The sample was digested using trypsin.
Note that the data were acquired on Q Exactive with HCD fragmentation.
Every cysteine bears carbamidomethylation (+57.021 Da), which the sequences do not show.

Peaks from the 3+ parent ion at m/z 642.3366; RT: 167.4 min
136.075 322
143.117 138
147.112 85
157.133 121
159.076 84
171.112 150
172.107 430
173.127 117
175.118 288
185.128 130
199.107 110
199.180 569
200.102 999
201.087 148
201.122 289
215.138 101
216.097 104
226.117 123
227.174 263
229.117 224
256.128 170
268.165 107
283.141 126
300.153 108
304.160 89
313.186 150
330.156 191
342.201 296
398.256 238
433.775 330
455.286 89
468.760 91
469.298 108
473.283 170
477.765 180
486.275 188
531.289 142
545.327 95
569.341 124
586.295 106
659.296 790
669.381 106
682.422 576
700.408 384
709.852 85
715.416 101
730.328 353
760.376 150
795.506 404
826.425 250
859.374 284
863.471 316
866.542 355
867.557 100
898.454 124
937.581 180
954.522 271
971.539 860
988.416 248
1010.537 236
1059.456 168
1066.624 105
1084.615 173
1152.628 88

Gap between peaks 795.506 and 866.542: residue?
The gap is 71.036, which matches alanine (A), residue mass 71.037.

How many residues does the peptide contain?
Residues: 17.

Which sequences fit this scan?
RVELALLAAEEAPEEER [firm, 99%]

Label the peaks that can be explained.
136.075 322 ?
143.117 138 ?
147.112 85 ?
157.133 121 ?
159.076 84 ?
171.112 150 ?
172.107 430 ?
173.127 117 ?
175.118 288 y1+
185.128 130 ?
199.107 110 ?
199.180 569 ?
200.102 999 ?
201.087 148 ?
201.122 289 ?
215.138 101 ?
216.097 104 ?
226.117 123 ?
227.174 263 ?
229.117 224 ?
256.128 170 ?
268.165 107 ?
283.141 126 ?
300.153 108 ?
304.160 89 y2+
313.186 150 ?
330.156 191 y5++
342.201 296 internal VEL
398.256 238 b7++
433.775 330 b8++
455.286 89 ?
468.760 91 ?
469.298 108 b9++
473.283 170 ?
477.765 180 ?
486.275 188 ?
531.289 142 ?
545.327 95 ?
569.341 124 b5+
586.295 106 ?
659.296 790 y5+
669.381 106 ?
682.422 576 b6+
700.408 384 ?
709.852 85 ?
715.416 101 ?
730.328 353 y6+
760.376 150 ?
795.506 404 b7+
826.425 250 ?
859.374 284 y7+
863.471 316 ?
866.542 355 b8+
867.557 100 ?
898.454 124 ?
937.581 180 b9+
954.522 271 ?
971.539 860 ?
988.416 248 y8+
1010.537 236 ?
1059.456 168 y9+
1066.624 105 b10+
1084.615 173 ?
1152.628 88 ?

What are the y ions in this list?
y1, y2, y5, y6, y7, y8 and y9.

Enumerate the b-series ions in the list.
b5, b6, b7, b8, b9 and b10.

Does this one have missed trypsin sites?
1, on the C-terminal side of R1.